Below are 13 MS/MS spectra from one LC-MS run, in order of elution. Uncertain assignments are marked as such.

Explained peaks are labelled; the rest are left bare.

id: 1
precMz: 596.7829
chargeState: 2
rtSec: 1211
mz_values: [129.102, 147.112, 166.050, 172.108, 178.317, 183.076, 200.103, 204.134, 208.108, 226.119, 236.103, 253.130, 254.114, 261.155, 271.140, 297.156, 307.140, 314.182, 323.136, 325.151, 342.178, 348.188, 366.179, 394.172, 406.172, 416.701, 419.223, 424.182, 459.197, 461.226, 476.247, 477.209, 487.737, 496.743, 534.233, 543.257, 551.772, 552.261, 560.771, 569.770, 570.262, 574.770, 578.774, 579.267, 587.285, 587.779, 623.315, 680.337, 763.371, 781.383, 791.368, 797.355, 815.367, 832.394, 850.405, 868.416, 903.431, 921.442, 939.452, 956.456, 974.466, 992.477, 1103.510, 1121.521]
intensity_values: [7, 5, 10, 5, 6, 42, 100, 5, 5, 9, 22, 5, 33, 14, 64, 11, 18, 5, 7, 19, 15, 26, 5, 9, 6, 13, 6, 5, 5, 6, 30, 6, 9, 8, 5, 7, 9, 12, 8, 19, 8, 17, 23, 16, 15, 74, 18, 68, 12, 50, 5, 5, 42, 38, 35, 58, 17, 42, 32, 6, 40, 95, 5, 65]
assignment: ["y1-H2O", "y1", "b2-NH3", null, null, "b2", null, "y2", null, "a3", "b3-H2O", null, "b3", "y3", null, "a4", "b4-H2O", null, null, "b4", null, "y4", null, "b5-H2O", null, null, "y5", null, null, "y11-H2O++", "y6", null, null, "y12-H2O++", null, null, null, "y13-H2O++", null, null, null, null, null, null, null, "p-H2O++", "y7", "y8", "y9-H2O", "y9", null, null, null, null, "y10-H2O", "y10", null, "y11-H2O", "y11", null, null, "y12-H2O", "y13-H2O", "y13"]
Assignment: AQ[-17.0265]AASTGFGASGGK
Match probability: 0.70
Observed mass: 1191.551 Da

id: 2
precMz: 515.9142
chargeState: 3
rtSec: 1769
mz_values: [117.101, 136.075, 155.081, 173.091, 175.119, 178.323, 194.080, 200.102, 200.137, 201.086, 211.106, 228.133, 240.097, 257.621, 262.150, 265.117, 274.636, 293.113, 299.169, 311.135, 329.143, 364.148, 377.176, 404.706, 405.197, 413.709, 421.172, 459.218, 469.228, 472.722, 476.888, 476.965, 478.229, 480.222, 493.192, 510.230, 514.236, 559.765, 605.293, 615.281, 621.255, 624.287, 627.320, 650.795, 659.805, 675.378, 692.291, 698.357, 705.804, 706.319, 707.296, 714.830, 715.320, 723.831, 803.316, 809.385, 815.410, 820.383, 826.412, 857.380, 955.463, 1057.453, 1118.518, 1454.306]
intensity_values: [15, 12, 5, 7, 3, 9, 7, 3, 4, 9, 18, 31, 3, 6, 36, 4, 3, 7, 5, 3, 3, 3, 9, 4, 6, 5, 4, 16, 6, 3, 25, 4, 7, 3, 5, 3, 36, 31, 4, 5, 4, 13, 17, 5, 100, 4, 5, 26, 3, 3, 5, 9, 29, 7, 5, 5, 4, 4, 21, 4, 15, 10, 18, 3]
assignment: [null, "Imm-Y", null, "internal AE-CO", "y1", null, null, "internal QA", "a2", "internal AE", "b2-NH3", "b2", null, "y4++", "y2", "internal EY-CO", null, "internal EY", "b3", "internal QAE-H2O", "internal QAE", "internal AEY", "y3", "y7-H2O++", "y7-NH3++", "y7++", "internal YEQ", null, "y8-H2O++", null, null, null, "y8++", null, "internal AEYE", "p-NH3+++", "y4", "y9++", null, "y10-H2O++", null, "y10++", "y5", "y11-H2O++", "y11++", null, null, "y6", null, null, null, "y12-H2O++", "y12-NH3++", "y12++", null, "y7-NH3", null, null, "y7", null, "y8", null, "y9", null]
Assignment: VQAEYEQAIHDSR
Match probability: 0.99
Mods: none
Elemental formula: C65H100N20O24
Observed mass: 1544.721 Da
Cleavage: one end was not made by the enzyme

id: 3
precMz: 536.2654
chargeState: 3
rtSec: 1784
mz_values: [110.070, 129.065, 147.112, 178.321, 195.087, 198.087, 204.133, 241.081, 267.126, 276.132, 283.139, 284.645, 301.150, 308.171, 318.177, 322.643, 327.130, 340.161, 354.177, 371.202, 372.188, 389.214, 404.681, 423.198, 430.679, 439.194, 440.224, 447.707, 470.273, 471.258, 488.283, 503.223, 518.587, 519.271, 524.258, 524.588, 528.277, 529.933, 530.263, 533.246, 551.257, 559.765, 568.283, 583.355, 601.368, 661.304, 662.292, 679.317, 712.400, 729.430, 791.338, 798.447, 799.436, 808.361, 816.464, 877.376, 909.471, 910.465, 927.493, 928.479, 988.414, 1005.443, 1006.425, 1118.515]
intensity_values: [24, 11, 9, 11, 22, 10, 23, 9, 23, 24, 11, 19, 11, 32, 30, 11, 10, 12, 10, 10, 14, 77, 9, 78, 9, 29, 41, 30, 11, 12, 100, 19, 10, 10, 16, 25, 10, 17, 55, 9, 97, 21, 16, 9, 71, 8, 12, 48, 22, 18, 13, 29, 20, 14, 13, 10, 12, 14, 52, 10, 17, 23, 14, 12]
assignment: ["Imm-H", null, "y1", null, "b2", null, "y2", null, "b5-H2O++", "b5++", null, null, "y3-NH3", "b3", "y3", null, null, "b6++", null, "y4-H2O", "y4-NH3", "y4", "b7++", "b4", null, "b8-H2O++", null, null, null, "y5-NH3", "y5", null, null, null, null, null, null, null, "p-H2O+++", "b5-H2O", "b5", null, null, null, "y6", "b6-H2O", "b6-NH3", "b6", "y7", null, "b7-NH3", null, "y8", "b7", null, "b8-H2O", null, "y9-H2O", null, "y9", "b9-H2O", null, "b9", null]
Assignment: HGIDQQESQ[-17.0265]LVANGK
Match probability: 0.75
Observed mass: 1605.774 Da

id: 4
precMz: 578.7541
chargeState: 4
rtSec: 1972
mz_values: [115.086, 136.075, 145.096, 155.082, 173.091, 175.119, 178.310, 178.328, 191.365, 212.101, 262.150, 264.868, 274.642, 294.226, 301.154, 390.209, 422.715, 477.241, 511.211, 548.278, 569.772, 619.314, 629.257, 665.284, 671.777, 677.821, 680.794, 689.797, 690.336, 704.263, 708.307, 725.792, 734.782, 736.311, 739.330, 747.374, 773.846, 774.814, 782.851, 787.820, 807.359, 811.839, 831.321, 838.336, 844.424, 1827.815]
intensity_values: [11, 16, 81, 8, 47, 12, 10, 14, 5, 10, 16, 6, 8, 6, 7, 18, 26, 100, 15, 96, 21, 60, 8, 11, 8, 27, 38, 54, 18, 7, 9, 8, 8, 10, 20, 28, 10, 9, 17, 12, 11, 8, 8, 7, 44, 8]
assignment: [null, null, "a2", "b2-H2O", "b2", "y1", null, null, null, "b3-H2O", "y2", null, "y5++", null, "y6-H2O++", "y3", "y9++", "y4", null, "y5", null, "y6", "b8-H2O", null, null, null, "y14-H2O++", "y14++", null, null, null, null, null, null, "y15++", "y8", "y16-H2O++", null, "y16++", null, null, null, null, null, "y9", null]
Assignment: TAGGDSSATSVPNSPDPGAAASQSR with an aluminium ion in place of three protons (+23.958 Da); the site is not settled
Match probability: 0.90
Observed mass: 2310.987 Da

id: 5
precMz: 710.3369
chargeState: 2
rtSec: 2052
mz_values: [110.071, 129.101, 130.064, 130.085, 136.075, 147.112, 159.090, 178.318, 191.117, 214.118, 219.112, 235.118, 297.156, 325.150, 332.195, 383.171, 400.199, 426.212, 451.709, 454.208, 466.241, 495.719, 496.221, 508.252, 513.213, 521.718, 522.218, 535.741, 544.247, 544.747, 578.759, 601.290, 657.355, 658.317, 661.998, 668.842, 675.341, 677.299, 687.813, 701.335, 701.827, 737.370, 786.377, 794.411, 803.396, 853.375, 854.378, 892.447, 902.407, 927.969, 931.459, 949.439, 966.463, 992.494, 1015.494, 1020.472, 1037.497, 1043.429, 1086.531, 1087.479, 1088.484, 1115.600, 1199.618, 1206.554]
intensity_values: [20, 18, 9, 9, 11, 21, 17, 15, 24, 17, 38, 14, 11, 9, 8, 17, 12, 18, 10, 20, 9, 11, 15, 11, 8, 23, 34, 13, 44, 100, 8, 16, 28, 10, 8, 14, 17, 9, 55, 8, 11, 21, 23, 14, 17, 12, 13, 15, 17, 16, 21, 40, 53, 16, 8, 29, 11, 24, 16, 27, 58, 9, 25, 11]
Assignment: no reliable match
Observed mass: 1418.659 Da

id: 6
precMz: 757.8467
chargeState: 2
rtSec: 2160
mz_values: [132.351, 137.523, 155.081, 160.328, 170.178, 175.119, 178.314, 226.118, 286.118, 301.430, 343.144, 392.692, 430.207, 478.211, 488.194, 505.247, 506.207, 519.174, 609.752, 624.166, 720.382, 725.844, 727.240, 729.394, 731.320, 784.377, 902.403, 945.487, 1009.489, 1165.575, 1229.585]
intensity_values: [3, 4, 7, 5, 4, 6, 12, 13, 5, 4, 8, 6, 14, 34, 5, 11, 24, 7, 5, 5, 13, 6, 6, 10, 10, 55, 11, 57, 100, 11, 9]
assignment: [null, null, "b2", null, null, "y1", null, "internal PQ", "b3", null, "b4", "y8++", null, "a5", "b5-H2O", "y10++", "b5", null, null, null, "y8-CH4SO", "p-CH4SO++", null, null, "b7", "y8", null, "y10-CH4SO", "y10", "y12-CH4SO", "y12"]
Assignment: GPMGYPQPGPGGM[+15.9949]PR
Match probability: 0.35
Competing matches: GPMGYPQP[+15.9949]GPGGMPR 0.25; GPMGYPQPGP[+15.9949]GGMPR 0.25
The site of the modification is ambiguous.
Observed mass: 1513.679 Da

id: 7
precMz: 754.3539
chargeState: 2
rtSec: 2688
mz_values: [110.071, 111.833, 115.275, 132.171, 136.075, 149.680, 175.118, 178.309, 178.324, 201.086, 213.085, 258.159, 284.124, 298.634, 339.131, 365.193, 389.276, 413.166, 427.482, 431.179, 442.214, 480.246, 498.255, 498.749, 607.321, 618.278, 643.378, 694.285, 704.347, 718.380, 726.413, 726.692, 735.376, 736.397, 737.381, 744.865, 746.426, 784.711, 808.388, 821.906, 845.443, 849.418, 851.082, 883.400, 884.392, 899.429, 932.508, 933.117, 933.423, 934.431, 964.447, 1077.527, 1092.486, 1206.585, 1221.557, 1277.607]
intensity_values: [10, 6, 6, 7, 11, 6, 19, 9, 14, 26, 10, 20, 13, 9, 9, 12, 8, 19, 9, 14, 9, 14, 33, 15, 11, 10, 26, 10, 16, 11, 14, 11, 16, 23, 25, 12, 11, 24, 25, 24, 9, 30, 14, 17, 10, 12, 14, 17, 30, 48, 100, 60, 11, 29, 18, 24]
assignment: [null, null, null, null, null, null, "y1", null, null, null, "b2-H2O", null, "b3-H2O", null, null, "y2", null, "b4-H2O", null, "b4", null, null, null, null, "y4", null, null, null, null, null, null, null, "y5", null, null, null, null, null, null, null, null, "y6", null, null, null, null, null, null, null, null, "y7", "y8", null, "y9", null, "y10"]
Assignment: ETAEIDNQEIW[+3.9949]R
Match probability: 0.90
Mods: oxidation to kynurenine on W11
Elemental formula: C63H98N18O25
Observed mass: 1506.693 Da

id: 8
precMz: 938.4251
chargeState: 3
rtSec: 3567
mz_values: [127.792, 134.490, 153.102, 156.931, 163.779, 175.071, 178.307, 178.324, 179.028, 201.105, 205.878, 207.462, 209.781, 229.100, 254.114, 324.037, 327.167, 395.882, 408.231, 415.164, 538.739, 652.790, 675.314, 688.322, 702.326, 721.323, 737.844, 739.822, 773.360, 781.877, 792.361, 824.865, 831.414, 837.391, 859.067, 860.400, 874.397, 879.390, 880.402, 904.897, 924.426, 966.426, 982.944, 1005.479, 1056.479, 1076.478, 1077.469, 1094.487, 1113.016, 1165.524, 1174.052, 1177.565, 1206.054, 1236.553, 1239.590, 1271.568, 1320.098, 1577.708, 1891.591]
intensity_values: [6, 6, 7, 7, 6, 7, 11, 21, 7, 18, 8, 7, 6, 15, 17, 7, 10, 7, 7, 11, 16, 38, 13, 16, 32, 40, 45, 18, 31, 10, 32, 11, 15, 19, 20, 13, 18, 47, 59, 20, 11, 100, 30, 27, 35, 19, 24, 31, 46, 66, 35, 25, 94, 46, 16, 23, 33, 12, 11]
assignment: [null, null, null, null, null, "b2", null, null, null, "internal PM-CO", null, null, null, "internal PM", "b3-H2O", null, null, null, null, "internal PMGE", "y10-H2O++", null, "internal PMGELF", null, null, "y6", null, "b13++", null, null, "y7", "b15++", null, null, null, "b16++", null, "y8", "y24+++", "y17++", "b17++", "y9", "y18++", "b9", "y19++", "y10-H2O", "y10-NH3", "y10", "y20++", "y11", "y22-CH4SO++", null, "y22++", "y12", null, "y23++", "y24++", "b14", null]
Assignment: SSPMGELFRPDNM[+15.9949]VAAQSSAGNNW[+31.9898]AK
Match probability: 0.80
Observed mass: 2812.253 Da

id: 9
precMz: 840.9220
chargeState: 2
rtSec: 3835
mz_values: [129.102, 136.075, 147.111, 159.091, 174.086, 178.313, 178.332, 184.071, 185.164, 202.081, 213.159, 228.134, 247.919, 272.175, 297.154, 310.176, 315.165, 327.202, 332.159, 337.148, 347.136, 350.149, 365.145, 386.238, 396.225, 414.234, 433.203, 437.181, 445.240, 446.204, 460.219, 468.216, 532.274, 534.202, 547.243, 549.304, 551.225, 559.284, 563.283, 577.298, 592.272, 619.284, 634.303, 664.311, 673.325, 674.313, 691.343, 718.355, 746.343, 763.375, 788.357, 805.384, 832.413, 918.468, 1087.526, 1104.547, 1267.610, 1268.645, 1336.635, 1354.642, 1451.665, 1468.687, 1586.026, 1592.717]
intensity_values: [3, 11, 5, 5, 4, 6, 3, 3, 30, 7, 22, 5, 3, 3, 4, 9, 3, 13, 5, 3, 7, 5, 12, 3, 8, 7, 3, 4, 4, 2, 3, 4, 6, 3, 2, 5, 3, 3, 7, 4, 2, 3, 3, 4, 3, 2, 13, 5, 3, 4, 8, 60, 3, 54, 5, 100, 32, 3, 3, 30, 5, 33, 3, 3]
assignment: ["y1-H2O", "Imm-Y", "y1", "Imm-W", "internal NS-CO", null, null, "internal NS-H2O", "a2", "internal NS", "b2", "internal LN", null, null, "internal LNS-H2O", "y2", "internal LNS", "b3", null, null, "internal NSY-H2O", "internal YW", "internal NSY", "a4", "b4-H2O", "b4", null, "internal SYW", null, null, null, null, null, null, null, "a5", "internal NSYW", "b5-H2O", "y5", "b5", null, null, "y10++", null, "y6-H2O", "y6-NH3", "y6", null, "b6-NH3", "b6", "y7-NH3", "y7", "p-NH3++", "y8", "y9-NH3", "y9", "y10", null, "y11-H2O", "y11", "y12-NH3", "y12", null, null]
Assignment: VLNSYWINQD[-18.0106]GVYK
Match probability: 0.85
Mods: dehydration on D10
Elemental formula: C79H113N19O22
Observed mass: 1679.829 Da

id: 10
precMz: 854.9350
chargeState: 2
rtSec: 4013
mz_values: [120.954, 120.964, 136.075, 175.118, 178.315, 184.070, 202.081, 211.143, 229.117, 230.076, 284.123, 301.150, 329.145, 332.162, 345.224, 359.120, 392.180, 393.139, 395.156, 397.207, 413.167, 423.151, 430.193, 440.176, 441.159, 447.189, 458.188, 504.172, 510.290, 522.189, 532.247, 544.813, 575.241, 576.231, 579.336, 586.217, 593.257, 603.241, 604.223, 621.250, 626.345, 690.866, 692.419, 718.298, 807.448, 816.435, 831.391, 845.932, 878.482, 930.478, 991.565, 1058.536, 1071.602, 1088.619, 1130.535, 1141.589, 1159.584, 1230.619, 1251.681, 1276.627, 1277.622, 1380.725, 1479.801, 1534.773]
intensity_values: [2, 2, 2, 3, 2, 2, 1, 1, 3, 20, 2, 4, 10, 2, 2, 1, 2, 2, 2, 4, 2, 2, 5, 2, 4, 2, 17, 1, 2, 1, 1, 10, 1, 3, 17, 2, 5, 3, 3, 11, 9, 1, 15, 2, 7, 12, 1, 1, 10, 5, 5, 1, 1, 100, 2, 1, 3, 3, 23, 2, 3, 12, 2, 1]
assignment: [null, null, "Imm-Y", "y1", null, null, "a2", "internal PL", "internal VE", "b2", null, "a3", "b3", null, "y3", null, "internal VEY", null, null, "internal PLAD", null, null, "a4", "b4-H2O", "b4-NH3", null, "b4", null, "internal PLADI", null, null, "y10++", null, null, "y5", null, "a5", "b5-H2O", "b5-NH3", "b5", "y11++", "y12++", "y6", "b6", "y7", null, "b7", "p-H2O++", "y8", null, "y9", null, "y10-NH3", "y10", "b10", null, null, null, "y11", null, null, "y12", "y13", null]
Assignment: NN[+0.9840]VEYPLADIPHAVR
Match probability: 0.60
Competing matches: N[+0.9840]NVEYPLADIPHAVR 0.35
The site of the modification is ambiguous.
Observed mass: 1707.855 Da

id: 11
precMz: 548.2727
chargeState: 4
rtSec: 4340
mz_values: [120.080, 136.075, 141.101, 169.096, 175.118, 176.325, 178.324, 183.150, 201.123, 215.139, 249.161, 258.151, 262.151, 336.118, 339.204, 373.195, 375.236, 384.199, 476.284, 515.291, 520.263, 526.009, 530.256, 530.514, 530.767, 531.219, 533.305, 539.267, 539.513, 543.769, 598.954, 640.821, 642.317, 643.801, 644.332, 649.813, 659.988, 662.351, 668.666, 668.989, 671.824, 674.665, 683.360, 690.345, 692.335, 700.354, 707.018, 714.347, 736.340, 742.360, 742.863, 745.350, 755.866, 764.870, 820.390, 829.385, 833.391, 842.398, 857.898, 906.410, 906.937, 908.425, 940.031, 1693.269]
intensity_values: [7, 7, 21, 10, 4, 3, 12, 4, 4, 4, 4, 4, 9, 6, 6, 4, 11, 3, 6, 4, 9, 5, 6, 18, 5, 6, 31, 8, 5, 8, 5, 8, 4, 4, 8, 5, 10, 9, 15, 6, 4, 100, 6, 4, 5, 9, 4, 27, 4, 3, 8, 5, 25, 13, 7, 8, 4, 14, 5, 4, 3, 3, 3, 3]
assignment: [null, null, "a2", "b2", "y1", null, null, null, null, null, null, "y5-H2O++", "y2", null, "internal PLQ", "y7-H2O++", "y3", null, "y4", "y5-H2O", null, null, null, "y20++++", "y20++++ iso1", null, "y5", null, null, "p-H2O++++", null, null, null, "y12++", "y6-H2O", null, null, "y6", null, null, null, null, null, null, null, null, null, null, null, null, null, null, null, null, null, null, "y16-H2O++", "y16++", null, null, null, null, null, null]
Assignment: APPLQPTAQGLVSETEGTLSR + a calcium ion in place of two protons (+37.947 Da) (site open)
Match probability: 0.90
Observed mass: 2189.062 Da

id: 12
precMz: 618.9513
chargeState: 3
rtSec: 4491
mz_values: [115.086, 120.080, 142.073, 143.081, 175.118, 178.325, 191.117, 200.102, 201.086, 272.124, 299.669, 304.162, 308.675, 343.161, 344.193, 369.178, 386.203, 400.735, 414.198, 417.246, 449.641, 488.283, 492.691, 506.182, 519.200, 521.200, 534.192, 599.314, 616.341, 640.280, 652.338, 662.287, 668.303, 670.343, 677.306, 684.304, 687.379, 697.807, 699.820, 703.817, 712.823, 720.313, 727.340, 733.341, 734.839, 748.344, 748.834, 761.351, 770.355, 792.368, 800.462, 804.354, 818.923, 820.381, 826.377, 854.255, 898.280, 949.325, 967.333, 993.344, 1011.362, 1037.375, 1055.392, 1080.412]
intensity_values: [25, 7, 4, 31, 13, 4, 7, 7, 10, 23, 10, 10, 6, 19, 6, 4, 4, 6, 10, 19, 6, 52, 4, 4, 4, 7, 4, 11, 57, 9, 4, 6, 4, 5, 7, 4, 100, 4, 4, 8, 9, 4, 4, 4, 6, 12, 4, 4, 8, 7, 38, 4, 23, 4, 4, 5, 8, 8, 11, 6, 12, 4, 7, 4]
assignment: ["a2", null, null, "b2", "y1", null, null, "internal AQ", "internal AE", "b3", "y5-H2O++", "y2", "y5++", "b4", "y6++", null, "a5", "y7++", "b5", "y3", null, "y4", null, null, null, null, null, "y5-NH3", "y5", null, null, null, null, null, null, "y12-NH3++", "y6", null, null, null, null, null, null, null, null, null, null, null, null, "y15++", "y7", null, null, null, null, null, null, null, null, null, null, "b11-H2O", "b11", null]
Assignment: AAEAAGSTETLIAQALER, carrying an iron(III) ion in place of three protons (+52.911 Da) at an undetermined site
Match probability: 0.90
Observed mass: 1853.832 Da

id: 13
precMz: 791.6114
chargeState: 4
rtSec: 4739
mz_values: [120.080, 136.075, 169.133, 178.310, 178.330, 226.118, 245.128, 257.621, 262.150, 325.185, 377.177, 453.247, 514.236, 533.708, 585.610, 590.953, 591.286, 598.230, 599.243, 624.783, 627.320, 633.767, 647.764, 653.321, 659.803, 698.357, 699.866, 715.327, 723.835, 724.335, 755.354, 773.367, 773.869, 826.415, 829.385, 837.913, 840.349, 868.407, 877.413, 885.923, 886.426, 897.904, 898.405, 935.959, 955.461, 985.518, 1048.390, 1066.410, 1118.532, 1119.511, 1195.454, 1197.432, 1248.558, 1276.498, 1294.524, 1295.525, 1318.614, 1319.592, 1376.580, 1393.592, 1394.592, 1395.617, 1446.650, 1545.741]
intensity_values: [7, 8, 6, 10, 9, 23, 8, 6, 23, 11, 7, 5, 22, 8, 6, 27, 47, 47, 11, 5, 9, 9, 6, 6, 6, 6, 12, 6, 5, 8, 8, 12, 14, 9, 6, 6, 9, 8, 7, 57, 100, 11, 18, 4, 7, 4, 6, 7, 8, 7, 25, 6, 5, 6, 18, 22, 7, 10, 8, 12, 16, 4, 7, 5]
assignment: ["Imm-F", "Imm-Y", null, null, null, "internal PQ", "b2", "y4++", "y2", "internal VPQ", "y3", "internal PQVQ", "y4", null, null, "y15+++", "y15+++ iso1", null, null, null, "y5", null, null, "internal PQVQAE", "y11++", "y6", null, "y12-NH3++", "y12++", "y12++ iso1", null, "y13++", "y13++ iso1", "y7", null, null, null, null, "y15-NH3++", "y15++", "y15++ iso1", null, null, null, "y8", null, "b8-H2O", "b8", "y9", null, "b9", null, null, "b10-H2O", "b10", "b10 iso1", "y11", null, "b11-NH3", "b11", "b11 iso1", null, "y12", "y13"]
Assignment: FPVYEYNEEVVPQVQAEYEQAIHDSR + an aluminium ion in place of three protons (+23.958 Da) (site open)
Match probability: 0.90
Observed mass: 3162.416 Da

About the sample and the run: The study's record names Yarrowia lipolytica and Rhodotorula toruloides. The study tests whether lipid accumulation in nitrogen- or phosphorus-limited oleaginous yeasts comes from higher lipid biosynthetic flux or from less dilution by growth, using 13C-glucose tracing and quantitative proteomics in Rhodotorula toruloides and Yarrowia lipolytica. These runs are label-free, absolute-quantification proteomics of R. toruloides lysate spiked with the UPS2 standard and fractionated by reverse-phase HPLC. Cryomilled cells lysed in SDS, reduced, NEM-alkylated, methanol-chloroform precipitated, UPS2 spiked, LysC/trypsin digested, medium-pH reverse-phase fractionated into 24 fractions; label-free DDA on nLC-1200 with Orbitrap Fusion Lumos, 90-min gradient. Recorded for this sample: strain: IFO0880; material: cells; method: label-free data-dependent acquisition, Orbitrap Fusion Lumos. Proteolysis was carried out with trypsin. Fragmentation technique: HCD.